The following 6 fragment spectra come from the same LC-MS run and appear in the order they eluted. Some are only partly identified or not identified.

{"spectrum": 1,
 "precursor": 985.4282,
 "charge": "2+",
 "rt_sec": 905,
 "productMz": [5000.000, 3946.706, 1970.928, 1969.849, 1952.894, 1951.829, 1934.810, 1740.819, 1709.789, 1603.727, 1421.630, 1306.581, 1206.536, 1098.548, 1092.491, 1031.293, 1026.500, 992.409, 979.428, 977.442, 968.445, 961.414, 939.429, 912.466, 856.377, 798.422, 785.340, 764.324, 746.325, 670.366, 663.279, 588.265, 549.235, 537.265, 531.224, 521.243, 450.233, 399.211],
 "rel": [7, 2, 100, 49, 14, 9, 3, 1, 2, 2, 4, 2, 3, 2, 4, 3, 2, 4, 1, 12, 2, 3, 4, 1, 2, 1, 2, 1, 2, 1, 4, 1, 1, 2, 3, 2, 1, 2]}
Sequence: C(cam)TSSINTNNPDQTSSSTR
Est. probability: 90%
Other candidates: nothing close
Monoisotopic mass: 1968.8443 Da
Protein: Fibronectin type-III domain-containing protein (B3G4K7)
Stretches of unproven order: C1-I5, P10-T13, S15-R18
Ions assigned:
mz,ion
450.233,y4
537.265,y5
1092.491,y10
1206.536,y11
1421.630,y13
549.235,b5
663.279,b6
764.324,b7
992.409,b9
961.414,y9-NH3
1603.727,y15-H2O
531.224,b5-H2O
746.325,b7-H2O
521.243,a5
1969.849,precursor

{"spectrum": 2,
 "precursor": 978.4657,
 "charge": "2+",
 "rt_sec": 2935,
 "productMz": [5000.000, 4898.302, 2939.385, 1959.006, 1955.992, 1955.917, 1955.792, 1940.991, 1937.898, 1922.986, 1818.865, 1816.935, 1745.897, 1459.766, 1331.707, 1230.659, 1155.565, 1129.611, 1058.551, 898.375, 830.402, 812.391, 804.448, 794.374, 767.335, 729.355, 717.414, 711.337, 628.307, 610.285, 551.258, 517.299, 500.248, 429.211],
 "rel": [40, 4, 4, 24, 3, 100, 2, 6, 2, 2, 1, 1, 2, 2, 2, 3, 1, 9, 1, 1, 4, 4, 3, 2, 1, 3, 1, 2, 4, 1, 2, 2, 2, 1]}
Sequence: HQDAVSEMGEQIDQLQK
Est. probability: 90%
Other candidates: nothing close
Monoisotopic mass: 1954.9055 Da
Stretches of unproven order: Q2-V5, S6-E7, G9-K17
Ions assigned:
mz,ion
1058.551,y9
1818.865,y16
551.258,b5
767.335,b7
898.375,b8
1955.917,precursor

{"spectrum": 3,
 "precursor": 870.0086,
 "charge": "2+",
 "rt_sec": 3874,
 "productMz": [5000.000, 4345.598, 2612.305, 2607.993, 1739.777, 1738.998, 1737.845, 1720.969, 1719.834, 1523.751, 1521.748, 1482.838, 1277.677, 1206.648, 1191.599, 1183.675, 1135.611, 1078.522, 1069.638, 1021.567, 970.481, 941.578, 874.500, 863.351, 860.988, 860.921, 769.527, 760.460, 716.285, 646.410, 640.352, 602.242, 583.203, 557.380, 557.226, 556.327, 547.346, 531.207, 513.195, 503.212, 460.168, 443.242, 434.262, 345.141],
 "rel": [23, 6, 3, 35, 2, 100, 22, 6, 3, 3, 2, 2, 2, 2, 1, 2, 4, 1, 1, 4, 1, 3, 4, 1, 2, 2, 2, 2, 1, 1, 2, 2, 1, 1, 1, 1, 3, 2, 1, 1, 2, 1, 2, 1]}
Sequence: KQWINQGDVILVGLR
Est. probability: 90%
Other candidates: nothing close
Monoisotopic mass: 1737.9890 Da
Stretches of unproven order: K1-Q2, G7-D8, V9-I10, L11-R15
Ions assigned:
mz,ion
557.380,y5
769.527,y7
941.578,y9
1069.638,y10
1183.675,y11
1482.838,y13
443.242,b3
556.327,b4
970.481,b8
434.262,y8-NH3++
1277.677,b11-H2O
860.988,precursor-H2O++
1738.998,precursor

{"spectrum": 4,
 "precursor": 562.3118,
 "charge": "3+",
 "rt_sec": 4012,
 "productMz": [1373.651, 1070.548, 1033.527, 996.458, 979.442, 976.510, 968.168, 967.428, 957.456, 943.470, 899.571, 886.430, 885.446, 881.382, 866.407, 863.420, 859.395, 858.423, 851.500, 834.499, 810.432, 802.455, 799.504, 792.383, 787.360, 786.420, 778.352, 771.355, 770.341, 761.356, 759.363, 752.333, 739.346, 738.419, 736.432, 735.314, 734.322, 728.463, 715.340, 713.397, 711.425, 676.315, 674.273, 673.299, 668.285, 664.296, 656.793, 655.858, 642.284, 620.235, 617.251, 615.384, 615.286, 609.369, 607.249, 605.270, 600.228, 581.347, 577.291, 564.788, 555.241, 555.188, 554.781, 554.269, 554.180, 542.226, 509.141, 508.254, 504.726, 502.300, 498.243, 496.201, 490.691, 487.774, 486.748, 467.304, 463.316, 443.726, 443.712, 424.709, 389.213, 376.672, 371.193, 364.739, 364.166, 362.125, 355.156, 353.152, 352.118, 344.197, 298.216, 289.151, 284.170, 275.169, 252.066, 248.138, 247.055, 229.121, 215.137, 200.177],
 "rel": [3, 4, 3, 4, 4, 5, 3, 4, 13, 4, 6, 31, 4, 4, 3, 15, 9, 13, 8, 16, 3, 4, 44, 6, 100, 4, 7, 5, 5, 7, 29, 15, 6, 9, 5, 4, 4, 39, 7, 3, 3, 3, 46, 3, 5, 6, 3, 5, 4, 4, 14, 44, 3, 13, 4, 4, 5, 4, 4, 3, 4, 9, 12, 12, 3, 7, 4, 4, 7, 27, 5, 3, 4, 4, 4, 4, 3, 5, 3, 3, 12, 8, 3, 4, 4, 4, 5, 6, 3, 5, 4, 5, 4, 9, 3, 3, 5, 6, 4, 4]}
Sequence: TRDEDGLVALIINQK
Est. probability: 99%
Other candidates: nothing close
Monoisotopic mass: 1683.9155 Da
Stretches of unproven order: T1-D5, Q14-K15
Ions assigned:
mz,ion
275.169,y2
389.213,y3
502.300,y4
615.384,y5
728.463,y6
364.739,y6++
799.504,y7
617.251,b5
674.273,b6
787.360,b7
886.430,b8
443.712,b8++
957.456,b9
1070.548,b10
600.228,b5-NH3
770.341,b7-NH3
759.363,a7

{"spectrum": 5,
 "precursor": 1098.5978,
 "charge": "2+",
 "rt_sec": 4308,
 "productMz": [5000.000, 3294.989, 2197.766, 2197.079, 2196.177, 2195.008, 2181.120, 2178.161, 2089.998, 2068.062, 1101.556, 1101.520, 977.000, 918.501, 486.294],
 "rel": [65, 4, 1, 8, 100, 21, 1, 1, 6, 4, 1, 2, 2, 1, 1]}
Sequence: KHQQFETELVLLAQDIQR
Est. probability: 60%
Other candidates: nothing close
Ions assigned:
mz,ion
2068.062,y17
2196.177,precursor

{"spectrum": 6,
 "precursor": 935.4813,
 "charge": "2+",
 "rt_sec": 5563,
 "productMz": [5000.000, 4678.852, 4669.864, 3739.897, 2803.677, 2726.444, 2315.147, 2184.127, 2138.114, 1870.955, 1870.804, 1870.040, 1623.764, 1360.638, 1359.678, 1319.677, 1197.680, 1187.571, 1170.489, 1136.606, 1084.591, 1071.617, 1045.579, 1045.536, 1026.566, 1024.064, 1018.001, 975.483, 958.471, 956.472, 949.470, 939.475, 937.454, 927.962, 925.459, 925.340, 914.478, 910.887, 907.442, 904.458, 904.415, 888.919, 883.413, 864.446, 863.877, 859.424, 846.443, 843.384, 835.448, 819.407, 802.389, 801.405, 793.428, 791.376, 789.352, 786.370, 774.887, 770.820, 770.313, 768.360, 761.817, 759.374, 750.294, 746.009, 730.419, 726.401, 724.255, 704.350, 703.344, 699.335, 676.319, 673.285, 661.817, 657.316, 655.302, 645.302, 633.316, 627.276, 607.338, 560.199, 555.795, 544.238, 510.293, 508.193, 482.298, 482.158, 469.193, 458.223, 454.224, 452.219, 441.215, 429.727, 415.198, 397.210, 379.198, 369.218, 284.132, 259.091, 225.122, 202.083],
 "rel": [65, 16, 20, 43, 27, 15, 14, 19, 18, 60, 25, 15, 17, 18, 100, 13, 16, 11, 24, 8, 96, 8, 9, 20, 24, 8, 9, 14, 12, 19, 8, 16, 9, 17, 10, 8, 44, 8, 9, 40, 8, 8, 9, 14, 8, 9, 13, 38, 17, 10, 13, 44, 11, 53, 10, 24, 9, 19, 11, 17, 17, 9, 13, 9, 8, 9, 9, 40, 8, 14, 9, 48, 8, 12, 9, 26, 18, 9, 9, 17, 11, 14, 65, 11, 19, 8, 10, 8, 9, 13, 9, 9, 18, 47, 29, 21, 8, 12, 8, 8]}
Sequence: EEIDWIGLLPDEALEK
Est. probability: 90%
Other candidates: nothing close
Monoisotopic mass: 1868.9408 Da
Stretches of unproven order: I3-W5, D11-K16
Ions assigned:
mz,ion
704.350,y6
801.405,y7
914.478,y8
1084.591,y10
1197.680,y11
259.091,b2
673.285,b5
786.370,b6
843.384,b7
956.472,b8
469.193,b4-H2O
768.360,b6-H2O
415.198,internal-IDW
544.238,internal-EIDW

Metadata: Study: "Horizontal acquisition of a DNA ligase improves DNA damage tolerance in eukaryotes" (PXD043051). The sample was prepared from Adineta vaga. The sample: material: whole animal soluble protein extract. Digestion: trypsin. Recorded on timsTOF Pro.